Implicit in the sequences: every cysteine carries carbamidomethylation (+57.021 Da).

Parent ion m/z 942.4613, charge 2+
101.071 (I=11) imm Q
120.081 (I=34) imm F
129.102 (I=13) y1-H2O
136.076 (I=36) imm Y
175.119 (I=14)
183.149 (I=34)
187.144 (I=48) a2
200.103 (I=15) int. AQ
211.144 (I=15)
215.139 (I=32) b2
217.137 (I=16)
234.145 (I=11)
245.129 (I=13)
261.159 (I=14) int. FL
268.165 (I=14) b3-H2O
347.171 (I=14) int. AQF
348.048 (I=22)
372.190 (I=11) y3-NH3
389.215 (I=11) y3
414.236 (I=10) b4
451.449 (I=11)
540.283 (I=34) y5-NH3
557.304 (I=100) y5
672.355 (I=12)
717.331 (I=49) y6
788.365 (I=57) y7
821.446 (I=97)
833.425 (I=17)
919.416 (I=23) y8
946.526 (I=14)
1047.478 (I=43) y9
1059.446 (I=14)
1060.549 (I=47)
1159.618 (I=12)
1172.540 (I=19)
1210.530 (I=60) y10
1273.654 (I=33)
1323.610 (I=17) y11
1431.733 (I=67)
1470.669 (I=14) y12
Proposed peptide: TLAQFLYQMACPANQK, high
PTMs: only the fixed ones
Elemental formula: C83H130N22O24S2
Calculated monoisotopic mass: 1882.9070 Da
Precursor error: +0.6 ppm
Explained intensity: 59%
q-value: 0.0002
Protein match: Cytosol aminopeptidase (S-Lap4, Q95R35)
Organism: Drosophila melanogaster
Measured neutral mass: 1882.908 Da
Order not shown by the fragments: T1-L2, A3-Q4, P12-A13, N14-K16

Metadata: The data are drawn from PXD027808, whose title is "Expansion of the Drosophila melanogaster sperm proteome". The sample was taken from Drosophila melanogaster. Conditions of this sample: strain: w1118; material: sperm from seminal vesicles; time: 7 days old; medium: cornmeal medium. The proteins underwent trypsin digestion. The instrument was Q Exactive.